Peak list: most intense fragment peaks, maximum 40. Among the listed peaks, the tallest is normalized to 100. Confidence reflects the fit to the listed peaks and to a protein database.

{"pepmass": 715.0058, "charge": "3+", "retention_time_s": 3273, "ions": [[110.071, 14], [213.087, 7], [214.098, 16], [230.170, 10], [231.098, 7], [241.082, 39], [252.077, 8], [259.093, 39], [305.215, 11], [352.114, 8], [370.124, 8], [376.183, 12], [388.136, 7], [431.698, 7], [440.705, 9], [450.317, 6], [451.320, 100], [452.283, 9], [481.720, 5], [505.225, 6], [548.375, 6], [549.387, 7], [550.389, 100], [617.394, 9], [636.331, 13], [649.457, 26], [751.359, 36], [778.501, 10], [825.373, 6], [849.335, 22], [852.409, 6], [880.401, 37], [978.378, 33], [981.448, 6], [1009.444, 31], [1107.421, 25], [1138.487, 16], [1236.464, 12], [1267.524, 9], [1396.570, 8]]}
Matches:
1. [+304.2071]-FS[+79.9663]DDEEEEEVVK[+304.2071] (0.99)
Elemental formula: C77[13C]14H142N15[15N]4O37P
Calculated monoisotopic mass: 2141.9903 Da
Share of listed intensity explained: 80%
Bond coverage: 9 of 11
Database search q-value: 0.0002
Residues the ladder does not order: S2-D4
Peak annotations:
internal EE-CO 231.098
internal EE-H2O 241.082
internal EE 259.093
whole tag 305.215
internal EEE-H2O 370.124
internal EEE 388.136
y1 451.320
b1 452.283
y2 550.389
b3-H3PO4 636.331
y3 649.457
b4-H3PO4 751.359
y4 778.501
b4 849.335
b5-H3PO4 880.401
b5 978.378
b6-H3PO4 1009.444
b6 1107.421
b7-H3PO4 1138.487
b7 1236.464
b8-H3PO4 1267.524
b9-H3PO4 1396.570

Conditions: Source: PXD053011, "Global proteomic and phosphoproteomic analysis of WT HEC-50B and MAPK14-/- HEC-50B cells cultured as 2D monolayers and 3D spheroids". The sample comes from Homo sapiens. Sample conditions: strain: HEC-50B; material: cells; time: 12 days culture; extract: phosphopeptides (Fe-NTA enrichment); mixed conditions: wild type and MAPK14 knockout, 2D monolayer and 3D spheroid; fraction: 3. The enzyme used for digestion was trypsin. Spectra were recorded on Orbitrap Exploris 480 using HCD fragmentation.